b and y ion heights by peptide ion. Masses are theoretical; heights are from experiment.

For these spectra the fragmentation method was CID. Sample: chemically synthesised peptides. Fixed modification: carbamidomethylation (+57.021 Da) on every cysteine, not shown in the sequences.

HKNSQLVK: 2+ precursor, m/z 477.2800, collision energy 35
mass=147.1128, height=113 (y1);
mass=234.1217, height=3 (b4^2);
mass=244.1656, height=3 (y4^2);
mass=246.1812, height=204 (y2);
mass=266.1612, height=1 (b2);
mass=298.1510, height=4 (b5^2);
mass=354.6930, height=85 (b6^2);
mass=359.2653, height=3 (y3);
mass=380.2041, height=4 (b3);
mass=404.2272, height=39 (b7^2);
mass=408.7505, height=1 (y7^2);
mass=467.2361, height=19 (b4);
mass=487.3239, height=4 (y4);
mass=574.3559, height=4 (y5);
mass=595.2947, height=15 (b5);
mass=688.3988, height=3 (y6);
mass=708.3787, height=999 (b6);
mass=807.4471, height=757 (b7);
mass=816.4938, height=1 (y7)

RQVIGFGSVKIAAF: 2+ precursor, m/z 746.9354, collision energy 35
mass=237.1234, height=15 (y2);
mass=285.1670, height=30 (b2);
mass=368.2236, height=6 (y7^2);
mass=384.2354, height=175 (b3);
mass=421.2445, height=21 (y4);
mass=423.2350, height=18 (b8^2);
mass=470.2686, height=34 (y9^2);
mass=497.3195, height=186 (b4);
mass=549.3395, height=149 (y5);
mass=554.3409, height=142 (b5);
mass=555.3213, height=74 (y11^2);
mass=593.3588, height=302 (b11^2);
mass=628.8773, height=421 (b12^2);
mass=648.4079, height=25 (y6);
mass=664.3959, height=999 (b13^2);
mass=668.8848, height=124 (y13^2);
mass=701.4093, height=357 (b6);
mass=735.4399, height=14 (y7);
mass=758.4308, height=70 (b7);
mass=792.4614, height=62 (y8);
mass=845.4628, height=101 (b8);
mass=939.5298, height=30 (y9);
mass=944.5312, height=600 (b9);
mass=996.5513, height=31 (y10);
mass=1072.6262, height=199 (b10);
mass=1109.6354, height=29 (y11);
mass=1185.7102, height=30 (b11);
mass=1327.7844, height=6 (b13);
mass=1336.7623, height=3 (y13)

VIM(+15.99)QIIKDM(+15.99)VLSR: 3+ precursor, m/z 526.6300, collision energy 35
mass=175.1190, height=19 (y1);
mass=188.1212, height=3 (y3^2);
mass=213.1598, height=66 (b2);
mass=262.1510, height=33 (y2);
mass=311.1731, height=10 (y5^2);
mass=360.1952, height=55 (b3);
mass=368.6866, height=17 (y6^2);
mass=375.2350, height=103 (y3);
mass=421.7621, height=15 (b7^2);
mass=432.7340, height=140 (y7^2);
mass=474.3035, height=63 (y4);
mass=479.2755, height=23 (b8^2);
mass=488.2537, height=62 (b4);
mass=545.8181, height=88 (y9^2);
mass=552.7932, height=57 (b9^2);
mass=601.3378, height=152 (b5);
mass=602.3275, height=122 (b10^2);
mass=609.8474, height=265 (y10^2);
mass=621.3389, height=21 (y5);
mass=658.8694, height=26 (b11^2);
mass=683.3651, height=999 (y11^2);
mass=702.3855, height=25 (b12^2);
mass=714.4219, height=65 (b6);
mass=736.3658, height=37 (y6);
mass=739.9071, height=44 (y12^2);
mass=842.5168, height=9 (b7);
mass=864.4608, height=10 (y7);
mass=957.5438, height=5 (b8);
mass=977.5448, height=4 (y8);
mass=1090.6289, height=2 (y9);
mass=1104.5792, height=4 (b9);
mass=1203.6476, height=1 (b10)

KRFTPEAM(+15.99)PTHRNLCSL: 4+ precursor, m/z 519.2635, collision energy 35
mass=178.4447, height=2 (b4^3);
mass=210.7956, height=8 (b5^3);
mass=216.6395, height=8 (b3^2);
mass=219.1339, height=225 (y2);
mass=267.1634, height=29 (b4^2);
mass=277.4888, height=9 (b7^3);
mass=285.2033, height=76 (b2);
mass=300.4887, height=13 (y7^3);
mass=315.6897, height=25 (b5^2);
mass=326.5006, height=13 (b8^3);
mass=334.1713, height=12 (y8^3);
mass=358.8515, height=18 (b9^3);
mass=366.5222, height=38 (y9^3);
mass=379.1646, height=106 (y3);
mass=380.2110, height=145 (b6^2);
mass=381.7000, height=25 (y6^2);
mass=392.5341, height=57 (b10^3);
mass=415.5340, height=59 (y10^3);
mass=432.2718, height=66 (b3);
mass=438.2204, height=104 (b11^3);
mass=439.2130, height=109 (y11^3);
mass=450.2294, height=91 (y7^2);
mass=482.2272, height=507 (y12^3);
mass=489.2473, height=213 (b8^2);
mass=490.2541, height=139 (b12^3);
mass=492.2487, height=687 (y4);
mass=500.7533, height=155 (y8^2);
mass=514.5781, height=1 (y13^3);
mass=528.2684, height=102 (b13^3);
mass=533.3195, height=79 (b4);
mass=549.2797, height=190 (y9^2);
mass=565.9631, height=296 (b14^3);
mass=597.2835, height=45 (y15^3);
mass=606.2916, height=138 (y5);
mass=622.7974, height=137 (y10^2);
mass=630.3722, height=55 (b5);
mass=648.3173, height=999 (b16^3);
mass=649.3172, height=760 (y16^3);
mass=656.8270, height=44 (b11^2);
mass=658.3159, height=637 (y11^2);
mass=722.8372, height=267 (y12^2);
mass=734.8775, height=18 (b12^2);
mass=759.4148, height=62 (b6);
mass=762.3927, height=107 (y6);
mass=771.3636, height=450 (y13^2);
mass=830.4519, height=19 (b7);
mass=848.4410, height=38 (b14^2);
mass=895.4216, height=7 (y15^2);
mass=899.4516, height=59 (y7);
mass=928.4564, height=2 (b15^2);
mass=973.4722, height=1 (y16^2);
mass=977.4873, height=18 (b8);
mass=1000.4993, height=4 (y8);
mass=1074.5400, height=1 (b9);
mass=1097.5520, height=26 (y9);
mass=1175.5878, height=1 (b10);
mass=1244.5874, height=1 (y10)

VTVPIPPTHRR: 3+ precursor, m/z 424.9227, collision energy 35
mass=166.1137, height=4 (y2^2);
mass=175.1190, height=21 (y1);
mass=201.1234, height=72 (b2);
mass=285.1670, height=4 (y4^2);
mass=300.1918, height=31 (b3);
mass=331.2201, height=10 (y2);
mass=333.6934, height=6 (y5^2);
mass=382.2197, height=39 (y6^2);
mass=397.2445, height=59 (b4);
mass=438.7617, height=6 (y7^2);
mass=468.2790, height=5 (y3);
mass=471.7740, height=16 (b9^2);
mass=487.2881, height=999 (y8^2);
mass=510.3286, height=17 (b5);
mass=536.8223, height=332 (y9^2);
mass=549.8246, height=16 (b10^2);
mass=569.3267, height=5 (y4);
mass=587.3462, height=65 (y10^2);
mass=666.3794, height=1 (y5);
mass=704.4341, height=2 (b7);
mass=763.4322, height=3 (y6);
mass=805.4818, height=1 (b8);
mass=876.5162, height=1 (y7);
mass=973.5690, height=1 (y8)